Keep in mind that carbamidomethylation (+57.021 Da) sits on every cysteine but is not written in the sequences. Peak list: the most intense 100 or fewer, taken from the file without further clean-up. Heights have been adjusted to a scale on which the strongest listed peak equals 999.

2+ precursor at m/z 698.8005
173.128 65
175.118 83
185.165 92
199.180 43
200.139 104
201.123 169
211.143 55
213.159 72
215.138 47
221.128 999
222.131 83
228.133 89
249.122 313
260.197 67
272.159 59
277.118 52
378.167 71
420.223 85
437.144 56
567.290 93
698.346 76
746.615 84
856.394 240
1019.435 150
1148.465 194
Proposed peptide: TFEYCEFCLK
P(correct): 0.99
Other possibilities: none found
Intensity explained: 63% | Bond coverage: 5 of 9 | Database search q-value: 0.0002 | Stretches of unproven order: T1-F2, Y4-E6, L9-K10
Assigned peaks:
221.128  a2
222.131  a2+i
249.122  b2
260.197  y2
277.118  internal FE
378.167  b3
420.223  y3
437.144  internal CEF
567.290  y4
1019.435  y7
1148.465  y8

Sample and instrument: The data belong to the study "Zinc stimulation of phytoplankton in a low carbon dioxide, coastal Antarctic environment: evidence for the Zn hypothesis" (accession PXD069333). Sample details: organism: marine phytoplankton community (marine metagenome); material: seawater particulate biomass on GFF filter; setting: coastal Antarctic surface ocean, shipboard incubation. The protease here was trypsin. The mass spectrometer used for acquisition was Orbitrap Fusion.